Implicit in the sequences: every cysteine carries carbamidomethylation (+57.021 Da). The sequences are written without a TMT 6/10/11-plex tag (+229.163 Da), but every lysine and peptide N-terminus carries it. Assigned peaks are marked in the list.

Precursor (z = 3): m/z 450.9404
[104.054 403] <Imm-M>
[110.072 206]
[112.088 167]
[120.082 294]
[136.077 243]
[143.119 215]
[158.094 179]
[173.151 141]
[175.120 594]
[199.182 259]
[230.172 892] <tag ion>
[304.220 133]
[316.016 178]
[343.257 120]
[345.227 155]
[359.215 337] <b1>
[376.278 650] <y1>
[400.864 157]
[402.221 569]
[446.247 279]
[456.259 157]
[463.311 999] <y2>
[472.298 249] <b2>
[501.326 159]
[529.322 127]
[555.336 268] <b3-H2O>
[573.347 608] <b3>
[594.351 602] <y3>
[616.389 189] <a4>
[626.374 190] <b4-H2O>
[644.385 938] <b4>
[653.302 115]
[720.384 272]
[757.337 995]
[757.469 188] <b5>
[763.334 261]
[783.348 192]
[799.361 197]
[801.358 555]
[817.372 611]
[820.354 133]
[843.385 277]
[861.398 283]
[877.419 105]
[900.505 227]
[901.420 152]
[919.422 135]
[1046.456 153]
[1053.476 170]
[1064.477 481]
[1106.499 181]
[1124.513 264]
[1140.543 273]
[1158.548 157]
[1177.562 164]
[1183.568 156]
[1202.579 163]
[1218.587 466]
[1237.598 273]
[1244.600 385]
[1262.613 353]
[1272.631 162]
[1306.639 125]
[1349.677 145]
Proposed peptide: ELTAIMSK - 99%
PTMs: only the fixed ones
Monoisotopic mass: 1349.7994 Da
Mass error: -0.0 ppm
Cleavages seen: 7 of 7
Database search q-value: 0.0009
Protein's organism: Cupriavidus necator
Order not fixed by the main ion series: none

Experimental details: The biological material was derived from Cupriavidus necator H16. The sample: strain: H16; material: cells. Cleaved with trypsin. Measured on Q Exactive. These are deconvoluted peaks, so an ion of higher charge, the precursor included, can appear at its 1+ m/z.